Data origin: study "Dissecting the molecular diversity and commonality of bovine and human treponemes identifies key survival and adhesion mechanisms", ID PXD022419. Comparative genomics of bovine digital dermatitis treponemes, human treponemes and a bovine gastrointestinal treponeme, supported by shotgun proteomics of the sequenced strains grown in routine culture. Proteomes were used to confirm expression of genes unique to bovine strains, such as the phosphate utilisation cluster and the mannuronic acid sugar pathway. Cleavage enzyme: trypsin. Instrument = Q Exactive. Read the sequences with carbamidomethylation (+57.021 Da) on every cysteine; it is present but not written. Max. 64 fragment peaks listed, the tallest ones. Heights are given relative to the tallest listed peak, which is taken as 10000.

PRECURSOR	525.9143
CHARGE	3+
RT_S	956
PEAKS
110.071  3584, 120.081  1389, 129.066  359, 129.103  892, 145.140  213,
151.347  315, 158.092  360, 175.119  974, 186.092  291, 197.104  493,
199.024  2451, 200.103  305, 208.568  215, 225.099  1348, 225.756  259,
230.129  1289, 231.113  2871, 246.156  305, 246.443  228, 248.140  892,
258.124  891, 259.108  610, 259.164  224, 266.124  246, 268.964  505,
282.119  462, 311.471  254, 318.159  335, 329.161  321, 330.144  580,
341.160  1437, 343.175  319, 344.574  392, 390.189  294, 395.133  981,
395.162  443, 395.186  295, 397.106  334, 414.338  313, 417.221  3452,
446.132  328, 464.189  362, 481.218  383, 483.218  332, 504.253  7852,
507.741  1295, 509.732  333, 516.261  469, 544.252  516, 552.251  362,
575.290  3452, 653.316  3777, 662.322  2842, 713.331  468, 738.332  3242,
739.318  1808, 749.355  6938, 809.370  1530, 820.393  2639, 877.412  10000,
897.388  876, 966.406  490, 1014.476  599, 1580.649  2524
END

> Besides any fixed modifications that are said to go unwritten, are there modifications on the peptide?
No, none to report.

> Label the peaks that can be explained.
* 175.119 = y1
* 246.156 = y2
* 417.221 = y4
* 504.253 = y5
* 575.290 = y6
* 662.322 = y7
* 749.355 = y8
* 820.393 = y9
* 877.412 = y10
* 1014.476 = y11
* 507.741 = y11(2+)
* 158.092 = y1-NH3
* 343.175 = y3-NH3
* 258.124 = b2-H2O
* 259.108 = b2-NH3
* 329.161 = b3-H2O
* 330.144 = b3-NH3
* 544.252 = b5-H2O
* 341.160 = b6-H2O(2+)
* 738.332 = b7-H2O
* 739.318 = b7-NH3
* 809.370 = b8-H2O
* 897.388 = b9-NH3
* 248.140 = a2
* 129.066 = internal GA
* 197.104 = internal SH-CO
* 200.103 = internal AQ
* 225.099 = internal SH
* 266.124 = internal HGA
* 282.119 = internal SHG
* 110.071 = imm(H)
* 120.081 = imm(F)

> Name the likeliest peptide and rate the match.
QFAQSHGASSASGNAR - very high

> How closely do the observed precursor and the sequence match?
The expected m/z is 525.9135, making the error +1.6 ppm.

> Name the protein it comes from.
ABC transporter permease (FUT82_05585, A0A0B7H1P9, Treponema phagedenis), residues 172 to 187.

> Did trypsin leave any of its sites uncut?
Count: 0.

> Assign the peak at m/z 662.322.
You are looking at y7 at m/z 662.322, which corresponds to the last 7 residues (SASGNAR), charge 1+.